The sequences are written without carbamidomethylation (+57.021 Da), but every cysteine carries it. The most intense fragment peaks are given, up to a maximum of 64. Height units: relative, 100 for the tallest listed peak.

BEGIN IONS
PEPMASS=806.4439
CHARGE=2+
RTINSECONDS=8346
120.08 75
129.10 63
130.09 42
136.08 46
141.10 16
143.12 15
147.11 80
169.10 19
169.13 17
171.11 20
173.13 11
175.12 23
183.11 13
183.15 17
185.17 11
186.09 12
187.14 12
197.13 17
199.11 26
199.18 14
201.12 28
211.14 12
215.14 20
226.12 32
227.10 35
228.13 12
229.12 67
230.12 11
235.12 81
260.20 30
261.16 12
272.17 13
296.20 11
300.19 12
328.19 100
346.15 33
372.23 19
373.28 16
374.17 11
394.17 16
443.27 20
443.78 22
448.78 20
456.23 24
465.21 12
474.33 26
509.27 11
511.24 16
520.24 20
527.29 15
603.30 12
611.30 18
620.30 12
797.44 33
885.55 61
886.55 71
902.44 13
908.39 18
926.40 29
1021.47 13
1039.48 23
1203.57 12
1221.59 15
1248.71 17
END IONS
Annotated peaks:
147.11,y1 +K
260.20,y2 +L
373.28,y3 +L
474.33,y4 +T
1248.71,y11
235.12,b2 +HP
926.40,b8
1039.48,b9 +L
520.24,b9 2+
620.30,b11 2+ +VT
129.10,y1-H2O
130.09,y1-NH3
346.15,b3-H2O
908.39,b8-H2O
1021.47,b9-H2O
511.24,b9-H2O 2+
1221.59,b11-H2O
611.30,b11-H2O 2+
797.44,precursor-H2O 2+
374.17,PEF internal
120.08,F immonium
First choice: HPEFTEANLVTLLK
Estimated probability: 99%
Chemical formula: C74H118N18O22 | Monoisotopic mass: 1610.8668 Da | Precursor mass error: +4.0 ppm | Backbone bonds with an ion: 8 of 13 | Protein: Dynamin-1-like protein drp-1 (drp-1, Q8WQC9) | Protein positions: 500-513 | Observed mass: 1610.873 Da | Residues whose order the peaks leave open: H1-P2, F4-N8

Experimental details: Species in the dataset: Caenorhabditis elegans and Homo sapiens. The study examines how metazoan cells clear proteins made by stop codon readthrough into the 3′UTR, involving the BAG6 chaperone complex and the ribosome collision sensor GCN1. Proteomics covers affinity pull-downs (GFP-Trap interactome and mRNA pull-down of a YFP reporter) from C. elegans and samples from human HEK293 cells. The protease here was trypsin. The spectra come from Q Exactive HF, and fragmentation was by HCD.